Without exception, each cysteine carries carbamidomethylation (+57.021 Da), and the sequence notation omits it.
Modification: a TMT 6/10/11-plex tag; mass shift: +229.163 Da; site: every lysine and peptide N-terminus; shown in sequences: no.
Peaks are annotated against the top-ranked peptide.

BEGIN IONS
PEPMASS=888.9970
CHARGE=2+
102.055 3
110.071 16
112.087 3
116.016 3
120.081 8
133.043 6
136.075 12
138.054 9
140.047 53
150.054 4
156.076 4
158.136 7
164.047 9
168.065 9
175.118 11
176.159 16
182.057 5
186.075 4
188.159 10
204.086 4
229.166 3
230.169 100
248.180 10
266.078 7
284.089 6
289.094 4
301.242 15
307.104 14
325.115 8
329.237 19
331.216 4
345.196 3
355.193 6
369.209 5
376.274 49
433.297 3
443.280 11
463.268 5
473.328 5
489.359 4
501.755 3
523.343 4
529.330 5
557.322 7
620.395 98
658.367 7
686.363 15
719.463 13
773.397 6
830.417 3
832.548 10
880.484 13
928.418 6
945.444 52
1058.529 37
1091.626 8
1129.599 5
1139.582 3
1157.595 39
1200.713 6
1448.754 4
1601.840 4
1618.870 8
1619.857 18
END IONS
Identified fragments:
  376.274 y1
  523.343 y2
  620.395 y3
  719.463 y4
  832.548 y5
  1091.626 y8
  1448.754 y11
  329.237 b1
  443.280 b2
  557.322 b3
  686.363 b4
  773.397 b5
  830.417 b6
  945.444 b7
  1058.529 b8
  1157.595 b9
  928.418 b7-NH3
  1139.582 b9-H2O
  301.242 a1
  529.330 a3
  658.367 a4
  1129.599 a9
  880.484 precursor-NH3^2
  102.055 Imm-E
  120.081 Imm-F
  230.169 whole tag
Match: VNNESGDIVPFK
Certainty: high, 99%
Modified residues: only the fixed ones | Formula: C74[13C]8H131N17[15N]2O24 | Explained intensity: 63% | Cleavages seen: 11 of 11 | Taxon: Nematostella vectensis

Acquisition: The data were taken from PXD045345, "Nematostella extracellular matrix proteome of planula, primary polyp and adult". The origin of the sample is Nematostella vectensis. Conditions of this sample: material: decellularized mesoglea (extracellular matrix). Peptides were produced with trypsin as the protease. Acquisition instrument: Q Exactive.